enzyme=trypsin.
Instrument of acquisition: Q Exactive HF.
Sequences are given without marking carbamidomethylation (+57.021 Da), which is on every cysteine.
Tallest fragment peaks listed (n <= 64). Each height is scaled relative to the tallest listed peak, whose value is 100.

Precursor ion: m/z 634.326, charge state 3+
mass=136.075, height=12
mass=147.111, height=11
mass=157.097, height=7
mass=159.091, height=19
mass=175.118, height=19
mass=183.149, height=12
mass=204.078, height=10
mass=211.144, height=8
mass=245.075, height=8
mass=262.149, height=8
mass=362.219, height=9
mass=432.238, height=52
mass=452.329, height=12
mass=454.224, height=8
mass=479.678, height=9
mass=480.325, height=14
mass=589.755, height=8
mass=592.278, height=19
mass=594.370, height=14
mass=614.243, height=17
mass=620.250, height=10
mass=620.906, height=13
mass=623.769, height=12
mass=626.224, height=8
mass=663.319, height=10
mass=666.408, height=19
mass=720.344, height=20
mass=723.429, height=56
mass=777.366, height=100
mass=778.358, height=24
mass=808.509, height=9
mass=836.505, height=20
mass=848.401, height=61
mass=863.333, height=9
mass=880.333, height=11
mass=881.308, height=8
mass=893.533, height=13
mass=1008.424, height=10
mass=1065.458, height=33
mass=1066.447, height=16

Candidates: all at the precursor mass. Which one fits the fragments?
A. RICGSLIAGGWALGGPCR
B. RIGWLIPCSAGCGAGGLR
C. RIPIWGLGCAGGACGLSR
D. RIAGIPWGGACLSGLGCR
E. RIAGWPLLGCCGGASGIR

RIPIWGLGCAGGACGLSR (C). Matched b and y fragment ions: 1 for A, 3 for B, 15 for C, 1 for D and 2 for E.

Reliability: confident
What each peak is: y8 at 777.366; y9 at 848.401; b6 at 723.429; y11 at 1065.458; y7 at 720.344; b7 at 836.505; y5 at 592.278; immonium W at 159.091; b5 at 666.408; y1 at 175.118; b4 at 480.325; b8 at 893.533; internal IP-CO at 183.149; y6 at 663.319; y10 at 1008.424; b6++ at 362.219; y2 at 262.149; internal IP at 211.144